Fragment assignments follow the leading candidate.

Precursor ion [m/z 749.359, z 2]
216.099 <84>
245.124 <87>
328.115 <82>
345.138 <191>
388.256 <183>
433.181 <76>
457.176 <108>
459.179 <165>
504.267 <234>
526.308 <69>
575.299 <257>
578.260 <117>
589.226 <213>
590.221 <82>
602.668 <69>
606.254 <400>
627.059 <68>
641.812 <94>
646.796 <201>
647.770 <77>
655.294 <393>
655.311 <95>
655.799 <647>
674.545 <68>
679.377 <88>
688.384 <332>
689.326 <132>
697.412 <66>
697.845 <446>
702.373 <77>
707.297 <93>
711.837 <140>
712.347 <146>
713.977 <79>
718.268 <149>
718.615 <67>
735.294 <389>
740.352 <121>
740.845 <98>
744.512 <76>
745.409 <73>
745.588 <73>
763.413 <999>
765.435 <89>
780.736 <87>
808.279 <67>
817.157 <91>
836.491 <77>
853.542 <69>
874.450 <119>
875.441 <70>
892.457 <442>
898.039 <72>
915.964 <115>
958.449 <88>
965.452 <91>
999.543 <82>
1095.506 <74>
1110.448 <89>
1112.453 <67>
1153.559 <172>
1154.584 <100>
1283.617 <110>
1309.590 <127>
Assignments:
- b2, 216.099
- b3-NH3, 328.115
- b3, 345.138
- y4, 388.256
- b4, 459.179
- internal PFMKA, 575.299
- b5-NH3, 589.226
- b5, 606.254
- y11++, 641.812
- b11-NH3++, 646.796
- b11++, 655.294
- internal PFMKAI, 688.384
- a6, 707.297
- b12++, 711.837
- b6-NH3, 718.268
- b6, 735.294
- precursor-H2O++, 740.352
- precursor-NH3++, 740.845
- y7, 763.413
- y8-H2O, 874.450
- y8-NH3, 875.441
- y8, 892.457
- b9, 1110.448
- y10, 1153.559
- b11, 1309.590
Potential peptides:
* SQENFEPFMKAIG (confidence 99%)
Modifications: none | Monoisotopic mass: 1496.6970 Da | Explained intensity: 56% | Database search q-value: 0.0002 | Protein: Fatty acid-binding protein, liver (Fabp1, P12710) | Position in protein: 11-23 | Species: Mus musculus | Residues whose order the peaks leave open: S1-Q2, P7-M9, K10-A11

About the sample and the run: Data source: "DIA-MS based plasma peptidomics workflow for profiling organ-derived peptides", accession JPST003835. The sample was sourced from Mus musculus. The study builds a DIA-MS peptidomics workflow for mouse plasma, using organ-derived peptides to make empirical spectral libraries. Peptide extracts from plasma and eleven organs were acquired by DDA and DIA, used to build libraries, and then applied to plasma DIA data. Conditions of this sample: material: liver; extract: endogenous peptide extract. The peptides were measured without protease digestion. The instrument in this experiment was timsTOF HT.